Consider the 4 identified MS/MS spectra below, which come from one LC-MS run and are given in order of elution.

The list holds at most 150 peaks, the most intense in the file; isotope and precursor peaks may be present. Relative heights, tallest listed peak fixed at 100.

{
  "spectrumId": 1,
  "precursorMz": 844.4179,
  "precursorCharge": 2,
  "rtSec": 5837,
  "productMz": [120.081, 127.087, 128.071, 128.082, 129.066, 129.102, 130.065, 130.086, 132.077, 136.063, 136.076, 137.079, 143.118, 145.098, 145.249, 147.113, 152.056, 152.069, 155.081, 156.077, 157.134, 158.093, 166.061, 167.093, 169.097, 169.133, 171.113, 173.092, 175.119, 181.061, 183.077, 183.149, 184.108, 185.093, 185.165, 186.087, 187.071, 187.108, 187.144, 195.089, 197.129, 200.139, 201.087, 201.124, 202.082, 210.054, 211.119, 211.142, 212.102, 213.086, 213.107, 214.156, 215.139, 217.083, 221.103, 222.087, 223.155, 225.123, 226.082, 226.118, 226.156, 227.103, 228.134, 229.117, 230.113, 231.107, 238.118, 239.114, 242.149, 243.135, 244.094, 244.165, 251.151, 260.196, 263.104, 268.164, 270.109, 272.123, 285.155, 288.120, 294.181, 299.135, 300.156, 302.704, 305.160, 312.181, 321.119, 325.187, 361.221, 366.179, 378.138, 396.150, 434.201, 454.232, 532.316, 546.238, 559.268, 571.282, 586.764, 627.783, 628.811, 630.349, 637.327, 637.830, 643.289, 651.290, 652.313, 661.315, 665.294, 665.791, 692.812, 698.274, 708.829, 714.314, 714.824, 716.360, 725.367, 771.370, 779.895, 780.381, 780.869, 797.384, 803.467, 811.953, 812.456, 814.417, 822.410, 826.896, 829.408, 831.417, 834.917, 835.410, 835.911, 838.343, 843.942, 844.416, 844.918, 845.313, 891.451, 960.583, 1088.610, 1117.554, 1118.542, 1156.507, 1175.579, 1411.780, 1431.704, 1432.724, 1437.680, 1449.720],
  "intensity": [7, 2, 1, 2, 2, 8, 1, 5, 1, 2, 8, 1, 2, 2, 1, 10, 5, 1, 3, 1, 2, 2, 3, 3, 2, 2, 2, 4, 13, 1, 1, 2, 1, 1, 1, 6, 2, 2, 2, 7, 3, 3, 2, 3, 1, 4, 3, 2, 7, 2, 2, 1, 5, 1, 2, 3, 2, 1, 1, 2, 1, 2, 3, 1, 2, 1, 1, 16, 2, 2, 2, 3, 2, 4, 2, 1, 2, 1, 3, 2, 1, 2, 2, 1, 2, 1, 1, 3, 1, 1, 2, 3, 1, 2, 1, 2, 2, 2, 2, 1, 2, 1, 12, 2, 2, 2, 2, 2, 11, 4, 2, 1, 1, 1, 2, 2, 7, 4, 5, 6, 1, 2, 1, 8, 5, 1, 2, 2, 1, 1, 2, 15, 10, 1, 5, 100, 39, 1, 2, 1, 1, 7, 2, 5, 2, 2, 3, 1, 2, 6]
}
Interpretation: ELGDRPENMNPLFR
Probability correct: 0.99
Mods: none; Intensity explained: 42%; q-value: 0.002; From protein: Nucleolar GTP-binding protein 2 (ngp-1, Q9XXN4); Residues whose order the peaks leave open: P6-E7, N8-N10, P11-F13
Interpreted peaks: 175.119 = y1 | 891.451 = y7 | 1117.554 = y9 | 637.327 = y10^2 | 779.895 = y13^2 | 243.135 = b2 | 300.156 = b3 | 571.282 = b5 | 797.384 = b7 | 1156.507 = b10 | 158.093 = y1-NH3 | 305.160 = y2-NH3 | 628.811 = y10-NH3^2 | 225.123 = b2-H2O | 215.139 = a2 | 835.410 = precursor-H2O^2 | 844.416 = precursor^2 | 325.187 = int. NPL | 120.081 = imm F | 637.830 = y10^2 13C | 835.911 = precursor-H2O^2 13C | 844.918 = precursor^2 13C

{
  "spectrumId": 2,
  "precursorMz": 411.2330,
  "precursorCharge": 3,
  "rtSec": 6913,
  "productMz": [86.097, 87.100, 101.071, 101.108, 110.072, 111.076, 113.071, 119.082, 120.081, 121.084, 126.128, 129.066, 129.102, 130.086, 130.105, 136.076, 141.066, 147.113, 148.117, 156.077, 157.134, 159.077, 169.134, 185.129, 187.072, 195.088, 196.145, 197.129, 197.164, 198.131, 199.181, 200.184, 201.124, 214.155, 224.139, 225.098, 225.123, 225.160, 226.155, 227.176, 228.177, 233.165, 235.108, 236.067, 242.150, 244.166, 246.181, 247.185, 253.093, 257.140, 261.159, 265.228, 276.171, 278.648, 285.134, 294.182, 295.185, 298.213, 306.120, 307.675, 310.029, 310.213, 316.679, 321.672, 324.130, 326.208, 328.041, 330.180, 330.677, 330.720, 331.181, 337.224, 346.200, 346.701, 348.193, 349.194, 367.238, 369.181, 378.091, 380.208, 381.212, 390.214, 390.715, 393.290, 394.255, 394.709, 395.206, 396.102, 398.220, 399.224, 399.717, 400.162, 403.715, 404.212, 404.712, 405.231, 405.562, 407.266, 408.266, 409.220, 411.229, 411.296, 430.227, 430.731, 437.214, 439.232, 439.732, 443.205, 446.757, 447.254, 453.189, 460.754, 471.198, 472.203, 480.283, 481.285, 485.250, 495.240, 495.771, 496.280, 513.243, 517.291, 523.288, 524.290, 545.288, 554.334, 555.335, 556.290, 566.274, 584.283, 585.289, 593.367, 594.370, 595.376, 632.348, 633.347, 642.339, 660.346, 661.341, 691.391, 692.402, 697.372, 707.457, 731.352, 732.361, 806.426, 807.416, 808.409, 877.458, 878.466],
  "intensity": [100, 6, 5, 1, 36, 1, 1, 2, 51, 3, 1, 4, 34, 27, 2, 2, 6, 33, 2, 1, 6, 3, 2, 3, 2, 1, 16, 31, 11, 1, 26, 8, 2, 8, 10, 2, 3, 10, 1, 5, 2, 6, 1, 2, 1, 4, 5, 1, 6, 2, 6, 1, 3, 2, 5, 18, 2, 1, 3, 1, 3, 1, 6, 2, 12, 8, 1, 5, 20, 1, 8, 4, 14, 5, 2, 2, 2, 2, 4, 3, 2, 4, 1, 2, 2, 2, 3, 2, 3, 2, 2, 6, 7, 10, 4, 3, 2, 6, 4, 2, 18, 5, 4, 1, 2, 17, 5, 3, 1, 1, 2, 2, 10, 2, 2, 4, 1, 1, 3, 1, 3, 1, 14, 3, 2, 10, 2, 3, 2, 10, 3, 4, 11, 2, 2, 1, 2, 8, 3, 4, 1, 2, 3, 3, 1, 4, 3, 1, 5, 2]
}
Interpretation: QLIADHFLFK
Probability correct: 0.99
Mods: none; Intensity explained: 70%; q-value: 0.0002; Residues whose order the peaks leave open: Q1-L2
Interpreted peaks: 147.113 = y1 | 294.182 = y2 | 407.266 = y3 | 554.334 = y4 | 691.391 = y5 | 346.200 = y5^2 | 806.426 = y6 | 403.715 = y6^2 | 877.458 = y7 | 439.232 = y7^2 | 495.771 = y8^2 | 242.150 = b2 | 129.102 = y1-H2O | 130.086 = y1-NH3 | 276.171 = y2-H2O | 394.709 = y6-H2O^2 | 430.227 = y7-H2O^2 | 224.139 = b2-H2O | 225.123 = b2-NH3 | 337.224 = b3-H2O | 523.288 = b5-H2O | 660.346 = b6-H2O | 330.677 = b6-H2O^2 | 807.416 = b7-H2O | 404.212 = b7-H2O^2 | 460.754 = b8-H2O^2 | 101.071 = a1 | 214.155 = a2 | 405.231 = precursor-H2O^3 | 157.134 = int. IA-CO | 159.077 = int. AD-CO | 185.129 = int. IA | 187.072 = int. AD | 199.181 = int. LI-CO | 225.098 = int. DH-CO | 227.176 = int. LI | 233.165 = int. FL-CO | 253.093 = int. DH | 257.140 = int. HF-CO | 261.159 = int. FL | 285.134 = int. HF | 298.213 = int. LIA | 324.130 = int. ADH | 398.220 = int. HFL | 400.162 = int. DHF | 437.214 = int. IADH | 471.198 = int. ADHF | 513.243 = int. DHFL | 545.288 = int. HFLF | 86.097 = imm L/I | 101.108 = imm K | 110.072 = imm H | 120.081 = imm F | 87.100 = imm L/I 13C | 111.076 = imm H 13C | 121.084 = imm F 13C | 130.105 = y1-H2O 13C | 148.117 = y1 13C | 200.184 = int. LI-CO 13C | 228.177 = int. LI 13C | 295.185 = y2 13C | 331.181 = b6-H2O^2 13C | 346.701 = y5^2 13C | 399.224 = int. HFL 13C | 404.712 = b7-H2O^2 13C | 405.562 = precursor-H2O^3 13C | 430.731 = y7-H2O^2 13C | 439.732 = y7^2 13C | 472.203 = int. ADHF 13C | 524.290 = b5-H2O 13C | 555.335 = y4 13C | 878.466 = y7 13C

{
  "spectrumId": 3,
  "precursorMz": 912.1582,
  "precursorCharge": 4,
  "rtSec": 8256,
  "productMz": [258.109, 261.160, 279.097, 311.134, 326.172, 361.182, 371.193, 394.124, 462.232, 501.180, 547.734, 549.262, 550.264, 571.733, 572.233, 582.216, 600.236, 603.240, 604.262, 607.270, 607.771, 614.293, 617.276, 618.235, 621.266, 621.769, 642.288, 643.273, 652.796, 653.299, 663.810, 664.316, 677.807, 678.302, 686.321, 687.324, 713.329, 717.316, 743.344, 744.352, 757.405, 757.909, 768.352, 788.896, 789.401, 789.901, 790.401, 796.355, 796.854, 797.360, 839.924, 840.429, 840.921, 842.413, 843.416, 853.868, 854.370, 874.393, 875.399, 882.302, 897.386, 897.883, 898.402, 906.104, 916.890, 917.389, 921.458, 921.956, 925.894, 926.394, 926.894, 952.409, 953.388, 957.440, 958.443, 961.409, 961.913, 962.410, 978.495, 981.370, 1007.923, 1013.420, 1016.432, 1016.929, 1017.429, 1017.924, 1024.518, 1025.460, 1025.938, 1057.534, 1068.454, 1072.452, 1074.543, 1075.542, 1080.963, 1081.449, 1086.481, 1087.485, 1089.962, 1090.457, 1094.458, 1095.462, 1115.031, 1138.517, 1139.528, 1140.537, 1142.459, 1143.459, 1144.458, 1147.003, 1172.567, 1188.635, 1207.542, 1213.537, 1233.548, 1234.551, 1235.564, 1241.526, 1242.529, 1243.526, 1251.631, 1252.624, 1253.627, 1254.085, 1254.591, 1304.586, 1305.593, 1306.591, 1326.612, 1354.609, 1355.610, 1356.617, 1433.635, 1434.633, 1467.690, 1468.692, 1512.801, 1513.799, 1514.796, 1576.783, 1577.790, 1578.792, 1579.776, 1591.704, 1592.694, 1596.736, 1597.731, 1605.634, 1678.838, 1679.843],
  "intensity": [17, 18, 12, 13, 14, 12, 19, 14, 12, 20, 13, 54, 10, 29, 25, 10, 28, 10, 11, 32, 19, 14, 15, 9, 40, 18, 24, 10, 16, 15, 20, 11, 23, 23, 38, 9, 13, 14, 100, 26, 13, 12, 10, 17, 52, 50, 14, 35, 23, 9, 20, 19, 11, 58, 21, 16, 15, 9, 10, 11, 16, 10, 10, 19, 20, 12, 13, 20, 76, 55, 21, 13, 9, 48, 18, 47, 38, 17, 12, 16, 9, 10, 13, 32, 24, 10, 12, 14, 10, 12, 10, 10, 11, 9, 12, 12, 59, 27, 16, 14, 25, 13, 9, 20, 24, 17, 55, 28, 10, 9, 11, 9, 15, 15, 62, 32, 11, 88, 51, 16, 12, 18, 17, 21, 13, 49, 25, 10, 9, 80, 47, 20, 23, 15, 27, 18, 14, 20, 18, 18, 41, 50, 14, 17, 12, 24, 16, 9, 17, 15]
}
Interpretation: FLDEHPGGC[Carbamidomethyl]EVLLEQAGSDGTEAFEDVGHSTDAR
Probability correct: 0.99
Mods: carbamidomethylation on C9; Intensity explained: 63%; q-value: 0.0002; From protein: Cytochrome b5 (cytb-5.1, Q93315); Residues whose order the peaks leave open: F1-L2, D3-H5, P6-G7, G8-C9, G20-T21, D32-R34
Interpreted peaks: 361.182 = y3 | 462.232 = y4 | 549.262 = y5 | 686.321 = y6 | 743.344 = y7 | 842.413 = y8 | 957.440 = y9 | 1086.481 = y10 | 1233.548 = y11 | 617.276 = y11^2 | 1304.586 = y12 | 652.796 = y12^2 | 1433.635 = y13 | 717.316 = y13^2 | 1591.704 = y15 | 853.868 = y16^2 | 897.386 = y17^2 | 925.894 = y18^2 | 961.409 = y19^2 | 1089.962 = y21^2 | 261.160 = b2 | 642.288 = b5 | 796.355 = b7 | 1013.420 = b9 | 1142.459 = b10 | 571.733 = b10^2 | 1241.526 = b11 | 621.266 = b11^2 | 1354.609 = b12 | 677.807 = b12^2 | 1467.690 = b13 | 1596.736 = b14 | 916.890 = y18-H2O^2 | 952.409 = y19-H2O^2 | 1016.432 = y20-H2O^2 | 1016.929 = y20-NH3^2 | 1080.963 = y21-H2O^2 | 1081.449 = y21-NH3^2 | 614.293 = a5 | 1213.537 = a11 | 1326.612 = a12 | 258.109 = int. EQ | 371.193 = int. LEQ | 550.264 = y5 13C | 572.233 = b10^2 13C | 621.769 = b11^2 13C | 653.299 = y12^2 13C | 687.324 = y6 13C | 744.352 = y7 13C | 797.360 = b7 13C | 843.416 = y8 13C | 854.370 = y16^2 13C | 897.883 = y17^2 13C | 917.389 = y18-H2O^2 13C | 926.394 = y18^2 13C | 926.894 = y18^2 13C2 | 958.443 = y9 13C | 961.913 = y19^2 13C | 962.410 = y19^2 13C2 | 1017.429 = y20-NH3^2 13C | 1017.924 = y20-NH3^2 13C2 | 1087.485 = y10 13C | 1090.457 = y21^2 13C | 1143.459 = b10 13C | 1144.458 = b10 13C2 | 1234.551 = y11 13C | 1235.564 = y11 13C2 | 1242.529 = b11 13C | 1243.526 = b11 13C2 | 1305.593 = y12 13C | 1306.591 = y12 13C2 | 1355.610 = b12 13C | 1356.617 = b12 13C2 | 1434.633 = y13 13C | 1468.692 = b13 13C | 1592.694 = y15 13C | 1597.731 = b14 13C

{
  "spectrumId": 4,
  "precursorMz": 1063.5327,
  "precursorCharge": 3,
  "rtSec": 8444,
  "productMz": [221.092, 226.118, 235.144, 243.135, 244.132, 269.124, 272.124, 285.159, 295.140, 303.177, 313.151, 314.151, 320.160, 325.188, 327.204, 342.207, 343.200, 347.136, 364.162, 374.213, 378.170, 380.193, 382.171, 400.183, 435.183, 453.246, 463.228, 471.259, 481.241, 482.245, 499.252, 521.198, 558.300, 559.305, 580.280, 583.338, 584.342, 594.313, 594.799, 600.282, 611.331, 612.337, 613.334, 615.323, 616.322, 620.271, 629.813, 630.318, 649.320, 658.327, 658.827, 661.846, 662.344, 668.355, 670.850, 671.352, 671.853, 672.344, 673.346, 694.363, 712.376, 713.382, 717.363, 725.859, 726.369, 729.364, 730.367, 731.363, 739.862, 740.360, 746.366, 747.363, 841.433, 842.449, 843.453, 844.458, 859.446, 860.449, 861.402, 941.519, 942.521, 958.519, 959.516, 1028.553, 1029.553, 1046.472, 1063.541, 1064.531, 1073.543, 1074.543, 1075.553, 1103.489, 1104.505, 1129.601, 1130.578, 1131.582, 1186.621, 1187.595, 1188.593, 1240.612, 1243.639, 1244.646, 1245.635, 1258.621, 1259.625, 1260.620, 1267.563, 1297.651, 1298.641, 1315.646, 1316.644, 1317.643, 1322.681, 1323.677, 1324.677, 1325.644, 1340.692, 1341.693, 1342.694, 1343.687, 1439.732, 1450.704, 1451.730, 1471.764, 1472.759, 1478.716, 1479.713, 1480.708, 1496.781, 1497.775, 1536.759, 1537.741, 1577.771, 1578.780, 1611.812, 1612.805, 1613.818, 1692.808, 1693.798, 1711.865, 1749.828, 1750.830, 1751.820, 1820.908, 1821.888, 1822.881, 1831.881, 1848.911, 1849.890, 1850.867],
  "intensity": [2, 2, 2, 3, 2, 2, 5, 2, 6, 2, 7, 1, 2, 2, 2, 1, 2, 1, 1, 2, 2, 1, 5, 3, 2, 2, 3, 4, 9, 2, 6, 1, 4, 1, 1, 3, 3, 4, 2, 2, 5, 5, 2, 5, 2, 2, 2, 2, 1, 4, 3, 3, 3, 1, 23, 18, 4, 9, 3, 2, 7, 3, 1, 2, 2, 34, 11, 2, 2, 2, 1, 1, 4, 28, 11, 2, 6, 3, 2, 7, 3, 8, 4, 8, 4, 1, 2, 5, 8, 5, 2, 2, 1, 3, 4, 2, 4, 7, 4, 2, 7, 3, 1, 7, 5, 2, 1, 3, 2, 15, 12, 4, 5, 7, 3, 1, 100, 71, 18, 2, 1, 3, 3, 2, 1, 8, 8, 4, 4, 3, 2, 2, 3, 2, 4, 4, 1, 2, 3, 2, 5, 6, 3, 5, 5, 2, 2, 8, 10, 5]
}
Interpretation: VINFHTFVDGGAGYVDGVPGGTSVIGGGPSAQR
Probability correct: 0.99
Mods: none; Intensity explained: 83%; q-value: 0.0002; From protein: Rootletin-like coiled-coil domain-containing protein (lfi-1, A0A5E4LWV7); Residues whose order the peaks leave open: V1-N3, F4-H5, P29-S30, Q32-R33
Interpreted peaks: 303.177 = y2 | 374.213 = y3 | 558.300 = y5 | 615.323 = y6 | 672.344 = y7 | 729.364 = y8 | 842.449 = y9 | 941.519 = y10 | 471.259 = y10^2 | 1028.553 = y11 | 1129.601 = y12 | 1186.621 = y13 | 1243.639 = y14 | 1340.692 = y15 | 670.850 = y15^2 | 1496.781 = y17 | 1611.812 = y18 | 327.204 = b3 | 611.331 = b5 | 712.376 = b6 | 859.446 = b7 | 958.519 = b8 | 1073.543 = b9 | 1130.578 = b10 | 1187.595 = b11 | 1258.621 = b12 | 629.813 = b12^2 | 1315.646 = b13 | 658.327 = b13^2 | 1478.716 = b14 | 739.862 = b14^2 | 1577.771 = b15 | 1692.808 = b16 | 1749.828 = b17 | 1848.911 = b18 | 1322.681 = y15-H2O | 1323.677 = y15-NH3 | 661.846 = y15-H2O^2 | 662.344 = y15-NH3^2 | 1536.759 = y32-NH3^2 | 594.313 = b5-NH3 | 694.363 = b6-H2O | 841.433 = b7-H2O | 1240.612 = b12-H2O | 1297.651 = b13-H2O | 649.320 = b13-H2O^2 | 1831.881 = b18-NH3 | 583.338 = a5 | 1820.908 = a18 | 221.092 = int. GY | 269.124 = int. GGGP | 272.124 = int. VDG | 285.159 = int. IGGG | 313.151 = int. PGGT | 320.160 = int. GYV | 400.183 = int. PGGTS | 499.252 = int. PGGTSV | 314.151 = int. PGGT 13C | 559.305 = y5 13C | 616.322 = y6 13C | 630.318 = b12^2 13C | 658.827 = b13^2 13C | 671.352 = y15^2 13C | 671.853 = y15^2 13C2 | 673.346 = y7 13C | 713.382 = b6 13C | 730.367 = y8 13C | 740.360 = b14^2 13C | 843.453 = y9 13C | 844.458 = y9 13C2 | 860.449 = b7 13C | 942.521 = y10 13C | 959.516 = b8 13C | 1029.553 = y11 13C | 1074.543 = b9 13C | 1075.553 = b9 13C2 | 1131.582 = b10 13C | 1188.593 = b11 13C | 1244.646 = y14 13C | 1259.625 = b12 13C | 1260.620 = b12 13C2 | 1316.644 = b13 13C | 1317.643 = b13 13C2 | 1324.677 = y15-NH3 13C | 1341.693 = y15 13C | 1342.694 = y15 13C2 | 1343.687 = y15 13C3 | 1479.713 = b14 13C | 1480.708 = b14 13C2 | 1497.775 = y17 13C | 1578.780 = b15 13C | 1612.805 = y18 13C | 1613.818 = y18 13C2 | 1693.798 = b16 13C | 1750.830 = b17 13C | 1751.820 = b17 13C2

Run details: The study covers Caenorhabditis elegans and Homo sapiens. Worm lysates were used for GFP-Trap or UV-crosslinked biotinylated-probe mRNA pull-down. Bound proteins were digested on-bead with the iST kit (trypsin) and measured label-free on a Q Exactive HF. Proteolysis was carried out with trypsin. MS2 spectra: HCD, acquired on Q Exactive HF.